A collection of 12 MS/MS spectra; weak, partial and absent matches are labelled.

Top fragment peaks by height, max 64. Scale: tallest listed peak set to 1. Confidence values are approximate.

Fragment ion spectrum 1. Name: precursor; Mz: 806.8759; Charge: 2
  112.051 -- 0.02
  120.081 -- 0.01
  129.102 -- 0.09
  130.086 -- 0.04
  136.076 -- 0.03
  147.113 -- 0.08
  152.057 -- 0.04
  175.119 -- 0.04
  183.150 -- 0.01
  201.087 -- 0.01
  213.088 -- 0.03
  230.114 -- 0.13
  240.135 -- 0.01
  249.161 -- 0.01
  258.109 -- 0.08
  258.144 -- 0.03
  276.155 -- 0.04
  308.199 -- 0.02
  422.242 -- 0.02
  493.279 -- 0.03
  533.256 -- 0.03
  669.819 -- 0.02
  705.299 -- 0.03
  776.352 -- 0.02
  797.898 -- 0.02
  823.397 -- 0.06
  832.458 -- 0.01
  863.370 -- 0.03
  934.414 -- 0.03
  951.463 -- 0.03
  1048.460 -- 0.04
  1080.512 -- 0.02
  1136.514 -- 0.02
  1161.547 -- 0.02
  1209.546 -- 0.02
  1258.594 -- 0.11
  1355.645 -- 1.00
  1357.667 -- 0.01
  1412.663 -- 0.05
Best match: (+57.02)-AEPPLNASAGDQEEK (moderate, 65%)
Assigned peaks:
- 129.102: y1-18
- 130.086: y1-17
- 147.113: y1
- 230.114: a2
- 258.109: b2
- 258.144: y2-18
- 276.155: y2
- 308.199: int PPL
- 422.242: int PPLN
- 493.279: int PPLNA
- 533.256: y4
- 669.819: y13-17(2+)
- 705.299: y6
- 776.352: y7
- 863.370: y8
- 934.414: y9
- 1048.460: y10
- 1080.512: b11
- 1161.547: y11
- 1258.594: y12
- 1355.645: y13

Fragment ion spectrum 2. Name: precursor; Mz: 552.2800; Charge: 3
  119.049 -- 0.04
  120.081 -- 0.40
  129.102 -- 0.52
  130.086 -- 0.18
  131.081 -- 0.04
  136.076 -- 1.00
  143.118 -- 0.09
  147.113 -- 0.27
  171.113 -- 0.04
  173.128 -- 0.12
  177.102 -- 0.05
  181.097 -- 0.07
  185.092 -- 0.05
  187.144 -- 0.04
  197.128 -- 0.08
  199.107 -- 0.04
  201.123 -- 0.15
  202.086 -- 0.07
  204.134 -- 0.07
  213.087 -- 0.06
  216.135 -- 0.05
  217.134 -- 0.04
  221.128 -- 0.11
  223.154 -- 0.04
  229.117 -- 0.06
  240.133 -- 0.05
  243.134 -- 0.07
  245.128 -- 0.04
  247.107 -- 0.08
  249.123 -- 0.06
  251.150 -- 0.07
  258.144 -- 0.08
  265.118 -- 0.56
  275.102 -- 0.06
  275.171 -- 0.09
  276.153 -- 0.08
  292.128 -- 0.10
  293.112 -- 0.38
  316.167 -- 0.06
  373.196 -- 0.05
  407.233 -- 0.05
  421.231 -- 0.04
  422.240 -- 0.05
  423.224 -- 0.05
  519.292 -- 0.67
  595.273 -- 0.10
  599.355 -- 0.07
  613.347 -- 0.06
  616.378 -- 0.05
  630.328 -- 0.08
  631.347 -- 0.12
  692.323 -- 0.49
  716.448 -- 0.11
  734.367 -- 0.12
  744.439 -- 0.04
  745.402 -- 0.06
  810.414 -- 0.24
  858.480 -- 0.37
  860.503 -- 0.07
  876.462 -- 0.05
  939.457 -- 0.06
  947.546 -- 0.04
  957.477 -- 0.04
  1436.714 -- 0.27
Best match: LQMKEM(+15.99)TC(+57.02)RDVVK via the M+1 peak (moderate, 65%)
Assigned peaks:
- 129.102: y1-18
- 130.086: y1-17
- 147.113: y1
- 173.128: y3(2+)
- 599.355: y5-17
- 616.378: y5
- 630.328: b5

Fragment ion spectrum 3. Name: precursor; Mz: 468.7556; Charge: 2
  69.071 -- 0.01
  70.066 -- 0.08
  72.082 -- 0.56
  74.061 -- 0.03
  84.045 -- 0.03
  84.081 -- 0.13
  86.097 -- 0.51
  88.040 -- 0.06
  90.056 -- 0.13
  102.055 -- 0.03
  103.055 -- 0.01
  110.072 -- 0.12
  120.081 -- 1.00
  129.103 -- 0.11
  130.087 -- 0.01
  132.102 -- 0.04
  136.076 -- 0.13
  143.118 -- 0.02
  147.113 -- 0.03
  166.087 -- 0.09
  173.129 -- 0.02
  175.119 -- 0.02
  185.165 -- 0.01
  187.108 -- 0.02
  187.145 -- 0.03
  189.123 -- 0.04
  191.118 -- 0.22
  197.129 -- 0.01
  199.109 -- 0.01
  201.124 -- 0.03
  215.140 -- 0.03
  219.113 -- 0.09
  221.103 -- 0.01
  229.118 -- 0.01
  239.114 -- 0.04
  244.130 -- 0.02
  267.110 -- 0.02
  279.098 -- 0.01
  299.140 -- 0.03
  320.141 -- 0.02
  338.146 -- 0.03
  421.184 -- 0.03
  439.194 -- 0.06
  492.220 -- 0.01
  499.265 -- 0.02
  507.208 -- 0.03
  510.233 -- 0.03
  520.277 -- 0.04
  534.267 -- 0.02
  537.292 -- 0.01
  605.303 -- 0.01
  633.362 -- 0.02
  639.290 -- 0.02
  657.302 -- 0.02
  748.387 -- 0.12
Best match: KLYDIDVA (weak, 55%)
Assigned peaks:
- 72.082: imm V
- 84.081: imm K-17
- 86.097: imm L/I
- 88.040: imm D
- 90.056: y1
- 136.076: imm Y
- 189.123: y2
- 507.208: int YDID
- 520.277: b4
- 633.362: b5
- 748.387: b6

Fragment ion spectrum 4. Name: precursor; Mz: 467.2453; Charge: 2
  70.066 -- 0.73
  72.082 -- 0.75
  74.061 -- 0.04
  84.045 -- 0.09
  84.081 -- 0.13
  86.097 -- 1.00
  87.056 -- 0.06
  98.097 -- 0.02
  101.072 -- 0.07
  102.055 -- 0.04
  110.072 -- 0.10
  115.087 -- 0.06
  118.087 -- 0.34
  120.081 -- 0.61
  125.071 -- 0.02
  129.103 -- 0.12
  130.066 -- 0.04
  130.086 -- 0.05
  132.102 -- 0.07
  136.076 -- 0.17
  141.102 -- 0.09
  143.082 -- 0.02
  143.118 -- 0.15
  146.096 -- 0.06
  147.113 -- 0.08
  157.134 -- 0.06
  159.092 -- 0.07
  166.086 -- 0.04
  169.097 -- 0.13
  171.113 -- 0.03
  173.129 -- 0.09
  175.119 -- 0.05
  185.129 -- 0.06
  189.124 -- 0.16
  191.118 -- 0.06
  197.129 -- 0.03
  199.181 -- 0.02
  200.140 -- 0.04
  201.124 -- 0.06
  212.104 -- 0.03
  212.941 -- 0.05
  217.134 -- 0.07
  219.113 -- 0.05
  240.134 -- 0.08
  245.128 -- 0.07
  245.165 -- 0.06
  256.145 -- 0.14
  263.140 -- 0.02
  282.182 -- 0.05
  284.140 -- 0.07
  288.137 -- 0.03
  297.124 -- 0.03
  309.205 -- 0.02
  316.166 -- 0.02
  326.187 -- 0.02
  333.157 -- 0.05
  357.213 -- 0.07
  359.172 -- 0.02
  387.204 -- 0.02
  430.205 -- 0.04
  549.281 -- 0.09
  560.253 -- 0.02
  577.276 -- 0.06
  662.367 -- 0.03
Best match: FANPFPAAV (moderate, 80%)
Assigned peaks:
- 70.066: imm P
- 72.082: imm V
- 87.056: imm N
- 115.087: int AA-28
- 118.087: y1
- 120.081: imm F
- 141.102: int PA-28
- 143.082: int AA
- 169.097: int PA
- 171.113: y2-18
- 189.124: y2
- 191.118: a2
- 212.104: int NP
- 217.134: int PF-28
- 219.113: b2
- 240.134: int PAA
- 245.128: int PF
- 316.166: int FPA
- 333.157: b3
- 357.213: y4
- 359.172: int NPF
- 387.204: int FPAA
- 430.205: b4
- 549.281: a5
- 560.253: b5-17
- 577.276: b5

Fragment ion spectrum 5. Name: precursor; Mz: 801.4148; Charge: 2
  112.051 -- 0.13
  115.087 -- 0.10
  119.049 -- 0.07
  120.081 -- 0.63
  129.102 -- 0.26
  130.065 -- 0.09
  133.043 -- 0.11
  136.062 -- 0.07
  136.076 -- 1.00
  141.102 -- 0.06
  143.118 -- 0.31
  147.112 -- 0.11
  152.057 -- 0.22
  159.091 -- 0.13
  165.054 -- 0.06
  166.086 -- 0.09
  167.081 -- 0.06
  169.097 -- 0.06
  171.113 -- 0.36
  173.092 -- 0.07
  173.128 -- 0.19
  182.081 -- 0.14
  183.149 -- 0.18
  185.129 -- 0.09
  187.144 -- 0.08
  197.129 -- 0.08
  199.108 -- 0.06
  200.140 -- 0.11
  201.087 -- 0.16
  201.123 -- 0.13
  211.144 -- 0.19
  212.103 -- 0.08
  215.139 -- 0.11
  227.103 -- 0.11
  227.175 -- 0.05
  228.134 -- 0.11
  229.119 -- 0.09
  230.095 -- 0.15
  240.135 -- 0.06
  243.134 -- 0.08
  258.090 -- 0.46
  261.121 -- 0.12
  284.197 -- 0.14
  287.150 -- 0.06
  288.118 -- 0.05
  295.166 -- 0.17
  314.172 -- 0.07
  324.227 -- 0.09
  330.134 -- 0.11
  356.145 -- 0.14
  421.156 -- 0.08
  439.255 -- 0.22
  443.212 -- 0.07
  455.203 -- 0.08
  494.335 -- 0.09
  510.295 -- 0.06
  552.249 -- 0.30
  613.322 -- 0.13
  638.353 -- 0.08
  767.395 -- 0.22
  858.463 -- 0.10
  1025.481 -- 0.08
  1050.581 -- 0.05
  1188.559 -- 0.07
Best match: AVLPLLDAQEPC(+57.02)YL (moderate, 80%)
Assigned peaks:
- 133.043: imm C(cam)
- 136.076: imm Y
- 143.118: a2
- 171.113: b2
- 284.197: b3
- 295.166: y2
- 324.227: int LPL
- 421.156: int PC(+57.02)Y
- 439.255: int PLLD
- 455.203: y3
- 494.335: b5
- 510.295: int PLLDA
- 552.249: y4
- 638.353: int PLLDAQ
- 1050.581: b10

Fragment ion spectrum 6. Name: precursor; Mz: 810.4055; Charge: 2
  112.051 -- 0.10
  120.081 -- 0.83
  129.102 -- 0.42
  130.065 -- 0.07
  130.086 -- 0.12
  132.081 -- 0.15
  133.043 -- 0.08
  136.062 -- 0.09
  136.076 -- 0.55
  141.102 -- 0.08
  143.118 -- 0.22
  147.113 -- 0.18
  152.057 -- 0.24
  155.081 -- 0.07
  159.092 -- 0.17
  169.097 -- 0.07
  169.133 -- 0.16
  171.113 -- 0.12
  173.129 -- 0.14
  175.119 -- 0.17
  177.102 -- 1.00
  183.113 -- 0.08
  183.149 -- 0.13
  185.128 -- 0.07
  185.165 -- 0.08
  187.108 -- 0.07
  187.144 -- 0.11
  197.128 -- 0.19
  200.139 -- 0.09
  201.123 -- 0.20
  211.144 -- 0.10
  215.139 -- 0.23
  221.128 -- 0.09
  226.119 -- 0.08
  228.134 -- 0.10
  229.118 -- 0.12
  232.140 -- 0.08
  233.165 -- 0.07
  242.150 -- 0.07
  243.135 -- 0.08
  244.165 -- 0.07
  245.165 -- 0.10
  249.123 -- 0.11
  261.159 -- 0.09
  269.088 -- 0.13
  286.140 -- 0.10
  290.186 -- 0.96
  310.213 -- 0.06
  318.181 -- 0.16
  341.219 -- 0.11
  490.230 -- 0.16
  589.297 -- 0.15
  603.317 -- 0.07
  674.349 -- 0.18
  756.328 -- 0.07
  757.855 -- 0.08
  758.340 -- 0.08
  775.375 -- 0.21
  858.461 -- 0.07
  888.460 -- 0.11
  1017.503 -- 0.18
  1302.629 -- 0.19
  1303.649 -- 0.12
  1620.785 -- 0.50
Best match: (+57.02)-FLGDIEIWNQAEK (moderate, 65%)
Assigned peaks:
- 120.081: imm F
- 129.102: y1-18
- 130.086: y1-17
- 143.118: int LG-28
- 147.113: y1
- 159.092: imm W
- 171.113: int LG
- 177.102: a1
- 201.123: int DI-28
- 215.139: int IE-28
- 229.118: int DI
- 243.135: int IE
- 286.140: int LGD
- 290.186: a2
- 318.181: b2
- 490.230: b4
- 589.297: y5
- 603.317: b5
- 758.340: y6-17
- 775.375: y6
- 888.460: y7
- 1017.503: y8
- 1302.629: y11

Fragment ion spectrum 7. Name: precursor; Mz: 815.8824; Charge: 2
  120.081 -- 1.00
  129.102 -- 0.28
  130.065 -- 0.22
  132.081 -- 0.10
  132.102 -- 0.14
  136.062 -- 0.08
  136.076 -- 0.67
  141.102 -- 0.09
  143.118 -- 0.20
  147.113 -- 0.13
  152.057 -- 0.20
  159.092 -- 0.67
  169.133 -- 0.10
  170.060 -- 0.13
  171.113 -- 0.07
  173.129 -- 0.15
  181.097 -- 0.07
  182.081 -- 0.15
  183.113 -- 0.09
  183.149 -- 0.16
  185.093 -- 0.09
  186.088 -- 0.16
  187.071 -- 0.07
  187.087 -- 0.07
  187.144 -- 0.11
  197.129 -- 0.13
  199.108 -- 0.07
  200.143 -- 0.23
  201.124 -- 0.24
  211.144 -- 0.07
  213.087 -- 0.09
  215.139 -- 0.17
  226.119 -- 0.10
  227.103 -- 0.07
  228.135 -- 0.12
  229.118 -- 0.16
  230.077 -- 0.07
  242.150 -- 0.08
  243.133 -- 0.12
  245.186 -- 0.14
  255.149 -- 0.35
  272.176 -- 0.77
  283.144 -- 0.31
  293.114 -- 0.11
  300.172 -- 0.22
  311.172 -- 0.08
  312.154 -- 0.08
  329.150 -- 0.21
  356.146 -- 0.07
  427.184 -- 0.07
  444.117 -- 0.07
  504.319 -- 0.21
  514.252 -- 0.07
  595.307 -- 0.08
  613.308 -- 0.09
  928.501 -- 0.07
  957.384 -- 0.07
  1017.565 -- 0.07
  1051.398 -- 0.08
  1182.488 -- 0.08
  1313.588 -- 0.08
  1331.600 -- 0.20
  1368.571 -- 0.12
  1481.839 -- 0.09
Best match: WLEDSLDHTDSSLL (weak, 60%)
Assigned peaks:
- 132.102: y1
- 159.092: imm W
- 245.186: y2
- 272.176: a2
- 300.172: b2
- 1313.588: y12-18
- 1331.600: y12
- 1368.571: b12-18

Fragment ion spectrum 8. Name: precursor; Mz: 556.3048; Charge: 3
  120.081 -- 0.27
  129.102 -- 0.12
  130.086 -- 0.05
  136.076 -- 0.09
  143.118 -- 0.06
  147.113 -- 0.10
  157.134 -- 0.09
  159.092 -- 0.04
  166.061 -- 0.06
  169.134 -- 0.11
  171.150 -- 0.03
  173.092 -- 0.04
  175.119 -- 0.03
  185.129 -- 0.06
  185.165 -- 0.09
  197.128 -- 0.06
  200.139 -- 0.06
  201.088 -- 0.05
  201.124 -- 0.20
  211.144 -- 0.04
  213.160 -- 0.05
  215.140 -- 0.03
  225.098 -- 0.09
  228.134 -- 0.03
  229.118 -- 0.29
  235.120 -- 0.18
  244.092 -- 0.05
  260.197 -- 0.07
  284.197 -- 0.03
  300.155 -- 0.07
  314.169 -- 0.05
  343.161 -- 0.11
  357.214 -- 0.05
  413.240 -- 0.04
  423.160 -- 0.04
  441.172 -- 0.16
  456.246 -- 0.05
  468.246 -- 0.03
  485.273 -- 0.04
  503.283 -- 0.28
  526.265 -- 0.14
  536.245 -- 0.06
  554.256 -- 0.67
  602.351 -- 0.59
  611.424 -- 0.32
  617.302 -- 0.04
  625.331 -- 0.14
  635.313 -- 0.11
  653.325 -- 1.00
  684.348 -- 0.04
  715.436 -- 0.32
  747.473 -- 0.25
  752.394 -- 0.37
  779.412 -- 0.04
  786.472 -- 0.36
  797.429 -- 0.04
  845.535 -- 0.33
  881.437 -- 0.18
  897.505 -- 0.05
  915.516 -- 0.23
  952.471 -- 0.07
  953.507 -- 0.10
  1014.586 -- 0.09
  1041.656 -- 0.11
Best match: HSTDLVVEAIVENLK (very strong, 99%)
Elemental formula: C73H123N19O25; Explained intensity: 75%; Protein: Hydroxyacyl-coenzyme A dehydrogenase, mitochondrial (Hadh, Q61425); Species: Mus musculus; Residues the ladder does not order: H1-S2, T3-D4, E12-N13
Assigned peaks:
- 129.102: y1-18
- 130.086: y1-17
- 147.113: y1
- 157.134: int AI-28
- 173.092: int EA-28
- 185.129: int AI
- 185.165: int LV-28
- 200.139: int NL-28
- 201.088: int EA
- 201.124: int DL-28
- 213.160: int LV
- 225.098: b2
- 228.134: int NL
- 229.118: int DL
- 244.092: int EN
- 260.197: y2
- 284.197: int AIV
- 300.155: int VEA
- 314.169: int EAI
- 343.161: int VEN
- 357.214: y3-17
- 413.240: int VEAI
- 423.160: b4-18
- 441.172: b4
- 456.246: int IVEN
- 485.273: y4-18
- 503.283: y4
- 526.265: a5
- 536.245: b5-18
- 554.256: b5
- 602.351: y5
- 625.331: a6
- 635.313: b6-18
- 653.325: b6
- 715.436: y6
- 752.394: b7
- 786.472: y7
- 881.437: b8
- 897.505: y8-18
- 915.516: y8
- 952.471: b9
- 1014.586: y9

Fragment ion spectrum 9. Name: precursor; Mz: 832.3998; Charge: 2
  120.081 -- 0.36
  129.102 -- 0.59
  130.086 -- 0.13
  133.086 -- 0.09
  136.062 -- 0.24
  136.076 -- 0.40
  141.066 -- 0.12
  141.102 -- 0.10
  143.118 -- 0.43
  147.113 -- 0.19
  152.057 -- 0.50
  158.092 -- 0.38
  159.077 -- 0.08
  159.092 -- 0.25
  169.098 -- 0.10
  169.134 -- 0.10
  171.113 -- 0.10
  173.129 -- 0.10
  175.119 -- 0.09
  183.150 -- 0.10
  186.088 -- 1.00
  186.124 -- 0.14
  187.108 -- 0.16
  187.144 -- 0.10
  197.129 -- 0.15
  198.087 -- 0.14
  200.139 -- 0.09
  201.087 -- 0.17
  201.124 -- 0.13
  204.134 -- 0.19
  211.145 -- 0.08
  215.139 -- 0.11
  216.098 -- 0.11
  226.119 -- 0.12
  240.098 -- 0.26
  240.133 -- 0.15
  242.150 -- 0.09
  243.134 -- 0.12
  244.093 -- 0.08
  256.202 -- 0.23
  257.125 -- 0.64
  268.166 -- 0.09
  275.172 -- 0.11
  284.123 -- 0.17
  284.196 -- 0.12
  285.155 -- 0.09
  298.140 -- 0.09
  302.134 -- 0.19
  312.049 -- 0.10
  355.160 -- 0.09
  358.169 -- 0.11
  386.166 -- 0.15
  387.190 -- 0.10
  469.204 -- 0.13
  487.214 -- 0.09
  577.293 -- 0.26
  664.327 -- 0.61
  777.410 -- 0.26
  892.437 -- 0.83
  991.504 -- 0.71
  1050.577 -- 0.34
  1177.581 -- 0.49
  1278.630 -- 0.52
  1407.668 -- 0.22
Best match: NAAETWVDISSNTAGK (very strong, 99%)
Elemental formula: C70H110N20O27; Explained intensity: 65%; Protein: Neutral alpha-glucosidase AB (Ganab, Q8BHN3); Species: Mus musculus; Residues the ladder does not order: N1-A2, S11-T13
Assigned peaks:
- 129.102: y1-18
- 130.086: y1-17
- 147.113: y1
- 158.092: a2
- 159.092: imm W
- 173.129: int IS-28
- 186.088: b2
- 186.124: y2-18
- 187.108: y2-17
- 198.087: int NT-18
- 201.087: int AE
- 201.124: int IS
- 204.134: y2
- 216.098: int NT
- 240.098: b3-17
- 257.125: b3
- 275.172: y3
- 284.123: int AET-18
- 302.134: int AET
- 358.169: a4
- 386.166: b4
- 469.204: b5-18
- 487.214: b5
- 577.293: y6
- 664.327: y7
- 777.410: y8
- 892.437: y9
- 991.504: y10
- 1177.581: y11
- 1278.630: y12
- 1407.668: y13

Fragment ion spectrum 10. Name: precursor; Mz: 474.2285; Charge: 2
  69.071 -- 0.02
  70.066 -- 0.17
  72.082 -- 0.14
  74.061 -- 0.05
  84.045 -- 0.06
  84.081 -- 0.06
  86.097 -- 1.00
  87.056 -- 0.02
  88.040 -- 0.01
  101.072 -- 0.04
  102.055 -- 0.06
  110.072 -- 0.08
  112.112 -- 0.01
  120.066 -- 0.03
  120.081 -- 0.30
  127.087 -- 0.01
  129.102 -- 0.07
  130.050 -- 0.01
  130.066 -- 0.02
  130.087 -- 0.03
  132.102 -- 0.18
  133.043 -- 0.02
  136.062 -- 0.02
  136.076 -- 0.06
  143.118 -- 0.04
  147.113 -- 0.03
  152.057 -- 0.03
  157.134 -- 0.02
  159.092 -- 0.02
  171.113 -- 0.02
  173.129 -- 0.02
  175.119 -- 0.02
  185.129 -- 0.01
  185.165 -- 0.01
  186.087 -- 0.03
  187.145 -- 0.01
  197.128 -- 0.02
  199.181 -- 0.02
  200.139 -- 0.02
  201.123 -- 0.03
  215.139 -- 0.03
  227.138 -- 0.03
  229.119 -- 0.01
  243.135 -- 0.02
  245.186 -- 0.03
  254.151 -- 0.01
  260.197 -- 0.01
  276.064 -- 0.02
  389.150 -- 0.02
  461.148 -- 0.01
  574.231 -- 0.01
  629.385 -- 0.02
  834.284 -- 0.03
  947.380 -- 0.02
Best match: GQC(+57.02)DLELI (moderate, 70%)
Assigned peaks:
- 84.045: imm E-18
- 86.097: imm L/I
- 88.040: imm D
- 101.072: imm Q
- 102.055: imm E
- 132.102: y1
- 133.043: imm C(cam)
- 186.087: b2
- 201.123: int DL-28
- 215.139: int LE-28
- 229.119: int DL
- 243.135: int LE
- 245.186: y2
- 276.064: int C(+57.02)D
- 389.150: int C(+57.02)DL
- 461.148: b4
- 574.231: b5

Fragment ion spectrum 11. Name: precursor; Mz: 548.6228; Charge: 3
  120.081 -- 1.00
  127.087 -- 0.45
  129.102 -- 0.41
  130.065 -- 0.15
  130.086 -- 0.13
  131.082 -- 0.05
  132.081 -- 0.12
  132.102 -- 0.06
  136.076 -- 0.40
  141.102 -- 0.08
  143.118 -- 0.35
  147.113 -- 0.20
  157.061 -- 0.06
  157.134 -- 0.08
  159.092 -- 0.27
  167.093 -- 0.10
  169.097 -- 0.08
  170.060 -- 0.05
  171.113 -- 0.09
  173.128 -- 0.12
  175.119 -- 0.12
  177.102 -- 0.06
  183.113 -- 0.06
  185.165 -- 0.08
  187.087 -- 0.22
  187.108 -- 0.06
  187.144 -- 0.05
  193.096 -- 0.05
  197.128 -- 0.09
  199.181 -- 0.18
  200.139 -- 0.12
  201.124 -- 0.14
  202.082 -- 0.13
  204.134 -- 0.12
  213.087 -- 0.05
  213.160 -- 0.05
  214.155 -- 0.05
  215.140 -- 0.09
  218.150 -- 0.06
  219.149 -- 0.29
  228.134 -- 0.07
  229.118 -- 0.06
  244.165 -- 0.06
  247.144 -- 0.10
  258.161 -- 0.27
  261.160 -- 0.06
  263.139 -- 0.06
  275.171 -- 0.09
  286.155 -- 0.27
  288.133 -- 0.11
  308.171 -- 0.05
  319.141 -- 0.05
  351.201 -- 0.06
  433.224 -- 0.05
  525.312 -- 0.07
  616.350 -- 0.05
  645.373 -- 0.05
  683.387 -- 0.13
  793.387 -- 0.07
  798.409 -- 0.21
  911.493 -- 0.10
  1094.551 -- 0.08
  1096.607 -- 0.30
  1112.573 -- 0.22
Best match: VWFVSNIDGTH(+57.02)IAK (moderate, 70%)
Assigned peaks:
- 120.081: imm F
- 129.102: y1-18
- 130.086: y1-17
- 147.113: y1
- 159.092: imm W
- 200.139: y2-18
- 201.124: y2-17
- 218.150: y2
- 258.161: a2
- 286.155: b2
- 433.224: b3
- 525.312: y4
- 683.387: y6
- 798.409: y7
- 911.493: y8
- 1094.551: y10-18
- 1112.573: y10

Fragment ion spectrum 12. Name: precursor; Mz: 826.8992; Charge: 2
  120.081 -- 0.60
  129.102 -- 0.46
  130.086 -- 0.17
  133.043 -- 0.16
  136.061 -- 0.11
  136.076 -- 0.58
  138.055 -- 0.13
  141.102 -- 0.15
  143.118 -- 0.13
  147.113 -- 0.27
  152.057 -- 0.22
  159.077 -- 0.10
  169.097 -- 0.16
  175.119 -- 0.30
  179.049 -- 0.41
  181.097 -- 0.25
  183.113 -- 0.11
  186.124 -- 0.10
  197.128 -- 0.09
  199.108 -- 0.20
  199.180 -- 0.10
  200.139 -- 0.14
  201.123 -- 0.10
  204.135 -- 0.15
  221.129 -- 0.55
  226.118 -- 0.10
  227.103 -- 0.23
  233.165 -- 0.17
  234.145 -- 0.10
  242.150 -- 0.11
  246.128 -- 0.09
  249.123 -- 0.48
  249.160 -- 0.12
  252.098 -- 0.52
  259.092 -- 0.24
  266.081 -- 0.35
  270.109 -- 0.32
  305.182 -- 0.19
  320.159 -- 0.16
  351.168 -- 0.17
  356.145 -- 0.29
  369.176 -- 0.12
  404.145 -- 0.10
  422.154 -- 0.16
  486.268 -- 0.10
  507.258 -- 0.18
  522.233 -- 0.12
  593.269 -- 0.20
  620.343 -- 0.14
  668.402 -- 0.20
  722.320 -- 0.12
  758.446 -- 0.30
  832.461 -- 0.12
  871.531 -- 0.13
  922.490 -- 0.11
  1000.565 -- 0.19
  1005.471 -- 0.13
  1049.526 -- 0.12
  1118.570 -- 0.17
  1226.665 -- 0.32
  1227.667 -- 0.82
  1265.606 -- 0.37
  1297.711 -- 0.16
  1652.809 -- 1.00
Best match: EEYILNNAIASC(+57.02)QK (strong, 90%)
Elemental formula: C70H113N19O25S; Explained intensity: 19%; Protein: 3-hydroxyisobutyryl-CoA hydrolase, mitochondrial (Hibch, Q8QZS1); Species: Mus musculus; Residues the ladder does not order: N6-I9, S11-Q13
Assigned peaks:
- 129.102: y1-18
- 130.086: y1-17
- 133.043: imm C(cam)
- 136.076: imm Y
- 147.113: y1
- 259.092: b2
- 404.145: b3-18
- 422.154: b3
- 522.233: y4
- 593.269: y5
- 1005.471: y9
- 1118.570: y10

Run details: The material is from Mus musculus. Cleaved with trypsin. Run on timsTOF. Fragment m/z values are singly charged equivalents where a charge could be assigned, and as recorded otherwise.